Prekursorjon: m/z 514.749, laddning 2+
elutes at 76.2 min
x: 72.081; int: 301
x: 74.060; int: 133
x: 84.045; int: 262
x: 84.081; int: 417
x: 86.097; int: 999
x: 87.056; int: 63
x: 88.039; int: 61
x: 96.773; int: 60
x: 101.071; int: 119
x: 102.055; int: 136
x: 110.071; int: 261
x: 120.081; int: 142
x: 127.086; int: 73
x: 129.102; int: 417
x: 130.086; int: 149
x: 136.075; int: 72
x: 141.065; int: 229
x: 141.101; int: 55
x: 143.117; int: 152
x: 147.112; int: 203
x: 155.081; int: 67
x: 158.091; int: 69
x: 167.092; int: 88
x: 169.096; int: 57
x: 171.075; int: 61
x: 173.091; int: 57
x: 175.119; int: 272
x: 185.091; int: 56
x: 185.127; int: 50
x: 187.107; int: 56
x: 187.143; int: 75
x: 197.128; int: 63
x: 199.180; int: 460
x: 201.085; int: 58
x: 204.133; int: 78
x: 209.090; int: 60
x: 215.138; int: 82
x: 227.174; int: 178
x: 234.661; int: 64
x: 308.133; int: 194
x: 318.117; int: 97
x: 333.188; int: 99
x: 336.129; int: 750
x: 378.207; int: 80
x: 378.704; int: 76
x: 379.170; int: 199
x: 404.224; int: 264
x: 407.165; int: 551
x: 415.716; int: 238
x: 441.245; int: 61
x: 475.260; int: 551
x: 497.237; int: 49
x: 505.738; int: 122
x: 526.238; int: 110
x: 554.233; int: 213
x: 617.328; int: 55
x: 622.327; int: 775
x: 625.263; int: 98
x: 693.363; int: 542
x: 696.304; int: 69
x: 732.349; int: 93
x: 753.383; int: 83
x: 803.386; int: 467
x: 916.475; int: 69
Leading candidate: (pyro)-QSHAFAAASR
ID confidence: 99%
Lower-ranked matches: none found
Modifications: cyclisation to pyroglutamate on the N-terminus
Formula: C44H65N15O14
Intensity explained: 50%
Bonds covered: 7 of 9
Matched peaks:
x: 72.081; int: 301; id: unassigned
x: 74.060; int: 133; id: unassigned
x: 84.045; int: 262; id: a1
x: 84.081; int: 417; id: unassigned
x: 86.097; int: 999; id: unassigned
x: 87.056; int: 63; id: unassigned
x: 88.039; int: 61; id: unassigned
x: 96.773; int: 60; id: unassigned
x: 101.071; int: 119; id: imm(Q)
x: 102.055; int: 136; id: unassigned
x: 110.071; int: 261; id: imm(H)
x: 120.081; int: 142; id: imm(F)
x: 127.086; int: 73; id: unassigned
x: 129.102; int: 417; id: unassigned
x: 130.086; int: 149; id: unassigned
x: 136.075; int: 72; id: unassigned
x: 141.065; int: 229; id: unassigned
x: 141.101; int: 55; id: unassigned
x: 143.117; int: 152; id: unassigned
x: 147.112; int: 203; id: unassigned
x: 155.081; int: 67; id: unassigned
x: 158.091; int: 69; id: y1-NH3
x: 167.092; int: 88; id: unassigned
x: 169.096; int: 57; id: unassigned
x: 171.075; int: 61; id: a2
x: 173.091; int: 57; id: unassigned
x: 175.119; int: 272; id: y1
x: 185.091; int: 56; id: unassigned
x: 185.127; int: 50; id: unassigned
x: 187.107; int: 56; id: unassigned
x: 187.143; int: 75; id: unassigned
x: 197.128; int: 63; id: unassigned
x: 199.180; int: 460; id: unassigned
x: 201.085; int: 58; id: unassigned
x: 204.133; int: 78; id: unassigned
x: 209.090; int: 60; id: unassigned
x: 215.138; int: 82; id: unassigned
x: 227.174; int: 178; id: unassigned
x: 234.661; int: 64; id: unassigned
x: 308.133; int: 194; id: a3
x: 318.117; int: 97; id: b3-H2O
x: 333.188; int: 99; id: y3
x: 336.129; int: 750; id: b3
x: 378.207; int: 80; id: unassigned
x: 378.704; int: 76; id: unassigned
x: 379.170; int: 199; id: a4
x: 404.224; int: 264; id: y4
x: 407.165; int: 551; id: b4
x: 415.716; int: 238; id: y8++
x: 441.245; int: 61; id: unassigned
x: 475.260; int: 551; id: y5
x: 497.237; int: 49; id: unassigned
x: 505.738; int: 122; id: prec-H2O++
x: 526.238; int: 110; id: a5
x: 554.233; int: 213; id: b5
x: 617.328; int: 55; id: unassigned
x: 622.327; int: 775; id: y6
x: 625.263; int: 98; id: b6
x: 693.363; int: 542; id: y7
x: 696.304; int: 69; id: b7
x: 732.349; int: 93; id: unassigned
x: 753.383; int: 83; id: unassigned
x: 803.386; int: 467; id: unassigned
x: 916.475; int: 69; id: unassigned

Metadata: The protease used was trypsin. Mass spectrometer: Q Exactive. Fragmentation method: HCD.